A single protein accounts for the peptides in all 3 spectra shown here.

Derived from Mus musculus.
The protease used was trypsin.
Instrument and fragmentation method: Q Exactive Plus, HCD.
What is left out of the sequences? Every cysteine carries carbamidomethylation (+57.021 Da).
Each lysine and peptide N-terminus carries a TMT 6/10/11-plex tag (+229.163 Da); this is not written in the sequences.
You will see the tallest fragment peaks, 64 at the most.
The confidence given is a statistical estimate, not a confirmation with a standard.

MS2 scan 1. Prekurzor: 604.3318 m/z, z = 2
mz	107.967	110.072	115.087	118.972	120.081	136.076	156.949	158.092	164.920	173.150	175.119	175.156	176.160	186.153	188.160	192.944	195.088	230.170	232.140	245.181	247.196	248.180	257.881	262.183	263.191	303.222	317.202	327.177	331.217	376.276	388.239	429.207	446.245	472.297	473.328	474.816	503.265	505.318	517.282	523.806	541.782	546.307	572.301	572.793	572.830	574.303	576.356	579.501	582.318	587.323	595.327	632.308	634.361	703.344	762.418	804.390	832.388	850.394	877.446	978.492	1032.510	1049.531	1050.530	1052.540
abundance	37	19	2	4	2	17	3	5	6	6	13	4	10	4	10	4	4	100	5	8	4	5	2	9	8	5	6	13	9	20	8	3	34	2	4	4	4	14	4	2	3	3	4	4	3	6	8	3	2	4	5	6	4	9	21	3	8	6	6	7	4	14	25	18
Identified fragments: 376.28 y_1, 505.32 y_2, 634.36 y_3, 762.42 y_5, 877.45 y_6, 331.22 b_1, 446.25 b_2, 503.27 b_3, 574.30 b_4, 703.34 b_5, 832.39 b_6, 303.22 a_1, 546.31 a_4, 804.39 a_6, 595.33 precursor-H2O^2, 230.17 cleaved tag
Top candidate: TDGAEEK
Match probability: 98%
Also possible: none

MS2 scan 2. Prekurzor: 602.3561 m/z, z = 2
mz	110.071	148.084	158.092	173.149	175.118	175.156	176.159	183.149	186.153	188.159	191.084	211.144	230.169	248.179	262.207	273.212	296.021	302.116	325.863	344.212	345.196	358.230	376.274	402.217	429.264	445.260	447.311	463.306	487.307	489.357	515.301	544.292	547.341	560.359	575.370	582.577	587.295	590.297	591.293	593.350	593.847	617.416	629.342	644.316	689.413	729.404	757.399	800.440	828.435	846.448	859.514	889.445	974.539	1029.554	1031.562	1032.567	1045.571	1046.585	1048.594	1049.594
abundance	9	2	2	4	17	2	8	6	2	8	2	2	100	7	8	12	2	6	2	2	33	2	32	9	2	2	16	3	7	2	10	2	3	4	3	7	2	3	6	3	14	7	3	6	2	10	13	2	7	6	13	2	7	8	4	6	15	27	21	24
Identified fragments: 376.27 y_1, 447.31 y_2, 575.37 y_3, 689.41 y_4, 859.51 y_6, 345.20 b_1, 402.22 b_2, 515.30 b_3, 629.34 b_4, 757.40 b_5, 828.44 b_6, 487.31 a_3, 729.40 a_5, 800.44 a_6, 593.35 precursor-H2O^2, 593.85 precursor-NH3^2, 230.17 cleaved tag
Top candidate: DGLNQAK
Match probability: 99%
Also possible: none

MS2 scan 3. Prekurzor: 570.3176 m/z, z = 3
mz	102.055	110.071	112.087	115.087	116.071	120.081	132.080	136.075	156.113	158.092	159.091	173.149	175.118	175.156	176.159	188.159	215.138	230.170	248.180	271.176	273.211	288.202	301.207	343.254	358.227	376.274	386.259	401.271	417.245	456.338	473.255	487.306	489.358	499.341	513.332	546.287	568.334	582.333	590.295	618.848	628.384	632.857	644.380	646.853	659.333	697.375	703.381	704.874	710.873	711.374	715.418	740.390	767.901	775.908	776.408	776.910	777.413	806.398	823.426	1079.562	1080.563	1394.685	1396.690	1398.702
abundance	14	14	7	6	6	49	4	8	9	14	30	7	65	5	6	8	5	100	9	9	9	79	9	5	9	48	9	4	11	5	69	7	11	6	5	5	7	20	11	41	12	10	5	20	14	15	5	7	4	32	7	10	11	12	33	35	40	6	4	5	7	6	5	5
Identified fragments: 175.12 y_1, 288.20 y_2, 417.25 y_3, 546.29 y_4, 618.85 y_7^2, 704.87 y_9^2, 301.21 b_1, 358.23 b_2, 473.26 b_3, 659.33 b_4, 806.40 b_5, 582.33 b_6^2, 646.85 b_7^2, 711.37 b_8^2, 158.09 y_1-NH3, 271.18 y_2-NH3, 273.21 a_1, 487.31 internal KE, 102.06 immonium E, 112.09 immonium R-NH3, 120.08 immonium F, 159.09 immonium W, 230.17 cleaved tag
Top candidate: AGDWFKEELR
Match probability: 99%
Also possible: none

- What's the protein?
  Wings apart-like protein homolog (Wapl, Q65Z40).

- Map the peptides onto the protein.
  DGLNQAK (340-346), AGDWFKEELR (816-825), TDGAEEK (1097-1103).

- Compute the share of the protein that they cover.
  They cover 2% of the protein, 24 of its 1200 residues.